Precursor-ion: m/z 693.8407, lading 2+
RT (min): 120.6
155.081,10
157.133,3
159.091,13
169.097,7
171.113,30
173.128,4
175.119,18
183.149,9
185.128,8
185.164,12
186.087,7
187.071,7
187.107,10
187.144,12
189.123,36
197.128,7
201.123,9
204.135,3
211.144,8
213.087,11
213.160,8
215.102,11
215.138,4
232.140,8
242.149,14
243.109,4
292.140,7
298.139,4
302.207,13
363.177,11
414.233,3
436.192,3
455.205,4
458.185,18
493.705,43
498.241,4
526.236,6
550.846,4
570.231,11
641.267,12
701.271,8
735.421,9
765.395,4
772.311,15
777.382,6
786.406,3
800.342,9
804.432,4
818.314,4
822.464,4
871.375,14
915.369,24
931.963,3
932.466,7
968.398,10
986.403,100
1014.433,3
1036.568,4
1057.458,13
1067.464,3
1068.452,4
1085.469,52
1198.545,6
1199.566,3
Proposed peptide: APGHYDMVDVLGL (prob. 99%)
PTMs: none | Error: +1.4 ppm | Share of listed intensity explained: 61% | Bonds covered: 9 of 12 | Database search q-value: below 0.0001 | Source protein: 4-hydroxy-tetrahydrodipicolinate reductase (dapB, Q5LLT7) | Residues: 257-269 | Measured neutral mass: 1385.667 Da
Labelled peaks: 189.123 is y2 | 302.207 is y3 | 169.097 is b2 | 363.177 is b4 | 526.236 is b5 | 641.267 is b6 | 772.311 is b7 | 871.375 is b8 | 436.192 is b8++ | 986.403 is b9 | 493.705 is b9++ | 1085.469 is b10 | 1198.545 is b11 | 171.113 is y2-H2O | 968.398 is b9-H2O | 1067.464 is b10-H2O | 498.241 is a5 | 155.081 is int PG | 185.164 is int VL-CO | 187.107 is int VD-CO | 213.160 is int VL | 215.102 is int VD | 292.140 is int PGH | 455.205 is int PGHY | 570.231 is int PGHYD | 701.271 is int PGHYDM

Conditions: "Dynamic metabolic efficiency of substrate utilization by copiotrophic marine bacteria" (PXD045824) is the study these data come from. The study covers Alteromonas macleodii and Ruegeria pomeroyi DSS-3. The sample: strain: DSS-3; material: cells; medium: acetate. The digesting enzyme was trypsin. Acquisition instrument: Orbitrap Fusion.